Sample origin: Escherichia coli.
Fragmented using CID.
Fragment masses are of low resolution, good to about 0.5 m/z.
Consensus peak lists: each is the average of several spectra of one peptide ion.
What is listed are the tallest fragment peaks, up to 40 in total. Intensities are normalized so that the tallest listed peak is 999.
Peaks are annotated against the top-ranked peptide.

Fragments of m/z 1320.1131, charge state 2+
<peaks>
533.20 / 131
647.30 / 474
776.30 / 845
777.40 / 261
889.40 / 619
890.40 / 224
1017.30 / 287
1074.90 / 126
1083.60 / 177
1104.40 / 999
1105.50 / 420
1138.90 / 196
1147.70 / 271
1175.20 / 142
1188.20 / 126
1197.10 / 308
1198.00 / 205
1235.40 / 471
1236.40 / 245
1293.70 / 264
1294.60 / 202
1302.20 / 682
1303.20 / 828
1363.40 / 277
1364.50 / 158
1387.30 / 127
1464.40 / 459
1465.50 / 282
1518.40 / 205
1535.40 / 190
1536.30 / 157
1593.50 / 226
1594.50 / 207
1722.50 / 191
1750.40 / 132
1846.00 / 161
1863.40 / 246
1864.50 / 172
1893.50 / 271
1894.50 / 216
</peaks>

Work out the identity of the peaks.
533.20 → y(4) or a(5)
647.30 → y(5)
776.30 → y(6)
777.40 → y(6) isotope
889.40 → y(7)
890.40 → y(7) isotope
1017.30 → y(8)
1083.60 → y(19) 2+
1104.40 → y(9)
1105.50 → y(9) isotope
1147.70 → y(20) 2+
1175.20 → b(11)
1197.10 → y(21) 2+
1235.40 → y(10)
1236.40 → y(10) isotope
1363.40 → y(11)
1364.50 → y(11) isotope
1387.30 → b(13)-NH3
1464.40 → y(12)
1465.50 → y(12) isotope
1518.40 → b(14)-NH3
1535.40 → b(14)
1536.30 → b(14) isotope
1593.50 → y(13)
1594.50 → y(13) isotope
1722.50 → y(14)
1750.40 → b(16)
1893.50 → y(16)
1894.50 → y(16) isotope

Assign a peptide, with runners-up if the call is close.
VFVQSANGNEETQMSQIENMINR
Certainty: 99%
Other contenders: nothing close

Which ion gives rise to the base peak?
The peak at m/z 1104.40 is assigned to y(9), which represents the last 9 residues (SQIENMINR), charge 1+.

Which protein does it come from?
D-xylose-binding periplasmic protein (xylF, P37387), residues 58 to 80.

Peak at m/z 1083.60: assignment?
What appears at m/z 1083.60 is y(19) 2+, namely the last 19 residues (SANGNEETQMSQIENMINR), charge 2+.

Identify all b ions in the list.
b11, b14 and b16.